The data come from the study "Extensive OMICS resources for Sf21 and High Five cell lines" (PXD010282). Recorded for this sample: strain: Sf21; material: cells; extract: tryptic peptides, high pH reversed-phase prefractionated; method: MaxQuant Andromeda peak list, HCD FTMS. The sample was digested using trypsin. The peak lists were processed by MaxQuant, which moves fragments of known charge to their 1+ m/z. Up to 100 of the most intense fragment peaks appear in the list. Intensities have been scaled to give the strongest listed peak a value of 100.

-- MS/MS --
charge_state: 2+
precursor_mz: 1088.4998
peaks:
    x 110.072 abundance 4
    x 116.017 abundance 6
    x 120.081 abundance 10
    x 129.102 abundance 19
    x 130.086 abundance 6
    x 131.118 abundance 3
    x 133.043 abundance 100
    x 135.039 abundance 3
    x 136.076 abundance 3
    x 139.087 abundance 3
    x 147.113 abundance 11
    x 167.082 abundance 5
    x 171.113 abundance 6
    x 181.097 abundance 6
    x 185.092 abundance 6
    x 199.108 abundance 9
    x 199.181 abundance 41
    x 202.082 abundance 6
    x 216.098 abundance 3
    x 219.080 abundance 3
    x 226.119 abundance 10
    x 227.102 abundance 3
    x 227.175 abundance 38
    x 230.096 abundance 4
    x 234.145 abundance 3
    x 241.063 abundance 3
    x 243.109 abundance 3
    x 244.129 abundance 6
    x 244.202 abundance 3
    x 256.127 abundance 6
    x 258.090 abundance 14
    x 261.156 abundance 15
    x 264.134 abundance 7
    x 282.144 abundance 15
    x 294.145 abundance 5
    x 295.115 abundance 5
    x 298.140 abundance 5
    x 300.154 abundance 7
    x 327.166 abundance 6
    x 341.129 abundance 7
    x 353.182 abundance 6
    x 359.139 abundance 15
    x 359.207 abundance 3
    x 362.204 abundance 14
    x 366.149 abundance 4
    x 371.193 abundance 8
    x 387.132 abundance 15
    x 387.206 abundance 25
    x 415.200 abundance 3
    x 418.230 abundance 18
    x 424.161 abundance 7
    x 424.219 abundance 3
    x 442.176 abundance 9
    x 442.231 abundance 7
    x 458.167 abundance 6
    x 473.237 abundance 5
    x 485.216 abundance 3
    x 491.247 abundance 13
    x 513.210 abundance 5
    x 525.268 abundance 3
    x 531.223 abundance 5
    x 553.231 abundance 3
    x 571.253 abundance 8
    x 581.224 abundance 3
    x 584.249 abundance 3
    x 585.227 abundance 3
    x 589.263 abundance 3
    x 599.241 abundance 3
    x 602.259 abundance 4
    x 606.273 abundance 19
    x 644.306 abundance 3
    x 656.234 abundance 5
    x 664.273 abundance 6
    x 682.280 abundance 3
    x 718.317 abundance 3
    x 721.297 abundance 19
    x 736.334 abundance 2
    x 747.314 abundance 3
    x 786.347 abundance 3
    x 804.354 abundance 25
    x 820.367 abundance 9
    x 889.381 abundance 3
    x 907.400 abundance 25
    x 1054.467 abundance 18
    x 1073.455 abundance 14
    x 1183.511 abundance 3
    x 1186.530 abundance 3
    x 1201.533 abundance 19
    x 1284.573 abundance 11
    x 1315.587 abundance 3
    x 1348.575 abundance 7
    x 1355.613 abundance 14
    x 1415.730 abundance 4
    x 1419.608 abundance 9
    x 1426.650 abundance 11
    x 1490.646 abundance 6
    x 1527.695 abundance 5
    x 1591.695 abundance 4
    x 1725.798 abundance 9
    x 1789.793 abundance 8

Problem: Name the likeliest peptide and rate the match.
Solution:
1. LLC[Carbamidomethyl]PTTAAM[Oxidation]FFSVDDETNK (0.99)

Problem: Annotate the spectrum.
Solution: 120.081 [immonium F], 129.102 [y1-H2O], 130.086 [y1-NH3], 133.043 [immonium C(cam)], 147.113 [y1], 199.181 [a2], 227.175 [b2], 244.129 [y2-NH3], 261.156 [y2], 282.144 [int. PTT-H2O], 300.154 [int. PTT], 341.129 [int. C[Carbamidomethyl]PT-H2O], 359.139 [int. C[Carbamidomethyl]PT], 359.207 [a3], 362.204 [y3], 366.149 [int. AM[Oxidation]F], 371.193 [int. PTTA], 387.206 [b3], 442.176 [int. M[Oxidation]FF], 442.231 [int. PTTAA], 473.237 [y4-H2O], 491.247 [y4], 589.263 [int. PTTAAM[Oxidation]], 606.273 [y5], 721.297 [y6], 820.367 [y7], 889.381 [y8-H2O], 907.400 [y8], 1054.467 [y9], 1201.533 [y10], 1284.573 [y11-CH4SO], 1348.575 [y11], 1355.613 [y12-CH4SO], 1419.608 [y12], 1426.650 [y13-CH4SO], 1490.646 [y13], 1527.695 [y14-CH4SO], 1591.695 [y14], 1725.798 [y16-CH4SO], 1789.793 [y16]